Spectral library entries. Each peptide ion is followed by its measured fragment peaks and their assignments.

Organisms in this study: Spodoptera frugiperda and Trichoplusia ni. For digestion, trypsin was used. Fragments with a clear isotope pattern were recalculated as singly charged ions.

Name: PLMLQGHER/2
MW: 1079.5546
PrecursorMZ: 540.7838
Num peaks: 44
129.103 1
136.076 11
175.119 6 y1
183.150 43 a2
187.145 4
211.144 38 b2
217.136 4 internal LM-CO
227.103 6
245.132 3 internal LM
249.160 15
277.155 11
304.162 3 y2
312.191 2
340.188 2
342.185 16 b3
360.199 2
370.195 3 y6++
376.224 2
427.276 3 a4
441.221 3 y3
455.271 3 b4
475.229 3
497.252 1
498.243 20 y4
583.329 2 b5
608.287 2 y5-H2O
609.277 4 y5-NH3
626.301 33 y5
635.255 8
643.312 2
706.294 21
722.357 3 y6-NH3
739.381 60 y6
740.374 5
805.363 29
853.407 7 y7-NH3
867.419 4
870.425 100 y7
872.418 2
918.441 4
966.474 1
983.510 42 y8
1062.539 3
1080.564 40 parent
Reliability: 99%